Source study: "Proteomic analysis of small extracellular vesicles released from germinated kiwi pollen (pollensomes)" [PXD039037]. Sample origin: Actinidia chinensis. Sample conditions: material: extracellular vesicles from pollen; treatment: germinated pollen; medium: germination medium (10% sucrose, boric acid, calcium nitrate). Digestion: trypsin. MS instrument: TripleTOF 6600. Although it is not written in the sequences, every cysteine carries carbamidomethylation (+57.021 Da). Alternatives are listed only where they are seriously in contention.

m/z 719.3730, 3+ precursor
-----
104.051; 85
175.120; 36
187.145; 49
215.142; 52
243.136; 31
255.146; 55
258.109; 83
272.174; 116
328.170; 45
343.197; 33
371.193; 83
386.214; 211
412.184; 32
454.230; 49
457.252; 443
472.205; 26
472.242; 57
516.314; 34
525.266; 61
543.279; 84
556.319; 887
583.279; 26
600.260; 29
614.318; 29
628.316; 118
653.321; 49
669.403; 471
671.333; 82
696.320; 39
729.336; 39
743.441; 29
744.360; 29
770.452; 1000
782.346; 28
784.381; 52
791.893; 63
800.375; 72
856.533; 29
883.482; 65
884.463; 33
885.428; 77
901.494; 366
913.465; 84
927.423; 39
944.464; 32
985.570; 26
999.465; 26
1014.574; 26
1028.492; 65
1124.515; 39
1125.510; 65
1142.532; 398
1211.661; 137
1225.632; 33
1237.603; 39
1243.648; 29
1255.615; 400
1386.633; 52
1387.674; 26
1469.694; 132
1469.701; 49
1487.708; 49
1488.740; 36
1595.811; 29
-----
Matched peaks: 104.05 [Imm-M], 175.12 [y(1)], 243.14 [internal-EL], 255.15 [y(2)-NH3], 258.11 [b(3)], 272.17 [y(2)], 343.20 [a(4)], 371.19 [b(4)], 386.21 [y(3)], 454.23 [b(5)-H2O], 457.25 [y(4)], 472.21 [internal-ELDN], 472.24 [b(5)], 525.27 [b(6)-H2O], 543.28 [b(6)], 556.32 [y(5)], 653.32 [b(7)-H2O], 669.40 [y(6)], 671.33 [b(7)], 770.45 [y(7)], 800.38 [b(8)], 883.48 [y(8)-H2O], 884.46 [y(8)-NH3], 901.49 [y(8)], 913.47 [b(9)], 1014.57 [y(9)], 1028.49 [b(10)], 1124.52 [b(11)-H2O], 1125.51 [b(11)-NH3], 1142.53 [b(11)], 1225.63 [y(11)-H2O], 1237.60 [b(12)-H2O], 1243.65 [y(11)], 1255.62 [b(12)], 1469.69 [b(14)-H2O], 1487.71 [b(14)], 1595.81 [y(14)-H2O]
Interpretation: AGELTAQELDNLMTIVANPR
Posterior probability: 0.99
Other possibilities: none close
PTMs: none | Theoretical neutral mass: 2155.0943 Da | Matched intensity: 83% | From protein: 40S ribosomal protein (CEY00_Acc15177, A0A2R6QU18) | Species: Actinidia chinensis